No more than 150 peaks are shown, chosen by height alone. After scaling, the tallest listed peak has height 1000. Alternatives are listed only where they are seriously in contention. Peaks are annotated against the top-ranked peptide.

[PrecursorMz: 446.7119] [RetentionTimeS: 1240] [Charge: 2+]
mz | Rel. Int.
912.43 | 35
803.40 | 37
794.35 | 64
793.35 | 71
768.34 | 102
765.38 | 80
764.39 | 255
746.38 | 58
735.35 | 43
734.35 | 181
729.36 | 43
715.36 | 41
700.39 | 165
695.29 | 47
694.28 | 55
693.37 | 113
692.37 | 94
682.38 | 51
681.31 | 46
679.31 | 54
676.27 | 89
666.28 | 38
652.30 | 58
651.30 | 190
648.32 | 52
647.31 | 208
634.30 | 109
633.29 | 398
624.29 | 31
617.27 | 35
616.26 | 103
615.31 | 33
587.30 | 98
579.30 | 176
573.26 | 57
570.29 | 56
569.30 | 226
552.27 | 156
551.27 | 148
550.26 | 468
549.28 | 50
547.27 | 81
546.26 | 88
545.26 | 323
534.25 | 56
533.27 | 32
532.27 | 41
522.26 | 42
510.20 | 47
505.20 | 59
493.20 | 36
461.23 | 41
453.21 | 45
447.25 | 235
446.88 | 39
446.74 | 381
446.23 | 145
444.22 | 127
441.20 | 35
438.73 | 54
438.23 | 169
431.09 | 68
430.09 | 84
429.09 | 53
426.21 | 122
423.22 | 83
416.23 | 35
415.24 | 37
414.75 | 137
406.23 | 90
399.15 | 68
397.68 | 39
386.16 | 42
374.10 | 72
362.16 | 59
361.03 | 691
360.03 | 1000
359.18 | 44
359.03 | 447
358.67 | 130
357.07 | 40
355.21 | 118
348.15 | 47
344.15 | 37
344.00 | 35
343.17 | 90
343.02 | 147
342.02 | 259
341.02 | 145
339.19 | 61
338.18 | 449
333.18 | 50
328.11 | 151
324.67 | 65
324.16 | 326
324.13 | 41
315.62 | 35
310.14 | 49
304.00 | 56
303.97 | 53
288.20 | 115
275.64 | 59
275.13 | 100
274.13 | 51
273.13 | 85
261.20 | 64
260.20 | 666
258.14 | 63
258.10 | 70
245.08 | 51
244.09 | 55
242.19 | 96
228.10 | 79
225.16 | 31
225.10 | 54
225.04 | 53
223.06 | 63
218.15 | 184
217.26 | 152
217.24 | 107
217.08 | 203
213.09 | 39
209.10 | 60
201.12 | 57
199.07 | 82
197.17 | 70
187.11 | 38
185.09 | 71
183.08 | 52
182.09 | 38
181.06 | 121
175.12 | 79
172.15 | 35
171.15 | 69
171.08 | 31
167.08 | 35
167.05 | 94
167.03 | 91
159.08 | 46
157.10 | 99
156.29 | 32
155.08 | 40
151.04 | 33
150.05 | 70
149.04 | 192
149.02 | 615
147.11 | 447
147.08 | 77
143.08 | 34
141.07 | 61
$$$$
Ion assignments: 175.12 [y1+], 338.18 [y2+], 453.21 [y3+], 550.26 [y4+], 275.64 [y4++], 647.31 [y5+], 324.16 [y5++], 734.35 [y6+], 159.08 [b2+], 358.67 [y6-H2O++], 141.07 [b2-H2O+], 228.10 [b3-H2O+], 324.67 [y5++ isotope], 339.19 [y2+ isotope], 359.18 [y6-H2O++ isotope], 551.27 [y4+ isotope], 735.35 [y6+ isotope]
Peptide: GTSPPDYR
Match confidence: highly likely
Mods: none; Molecular formula: C38H57N11O14; Calculated monoisotopic mass: 891.4086 Da; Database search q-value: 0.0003; Species: Bos taurus; Order taken from the database: G1-T2
Further peaks fit a co-eluting peptide: DEGPHSAVPDDAK (3+, m/z 446.54): 147.11 [y1+], 218.15 [y2+], 245.08 [b2+], 333.18 [y3+], 399.15 [b4+], 545.26 [y5+], 694.28 [b7+], 715.36 [y7+]

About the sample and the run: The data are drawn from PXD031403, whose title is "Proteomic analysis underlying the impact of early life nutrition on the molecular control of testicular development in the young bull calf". Species: Bos taurus. Holstein bull calves were fed a high or moderate plane of nutrition for the first 12 weeks of life. Testes parenchyma proteomes were compared to see how early life nutrition affects testicular development. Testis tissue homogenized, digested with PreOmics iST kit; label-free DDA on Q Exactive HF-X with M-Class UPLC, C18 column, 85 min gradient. Sample conditions: material: testes parenchyma. The digest was prepared with trypsin. Fragmentation used: HCD.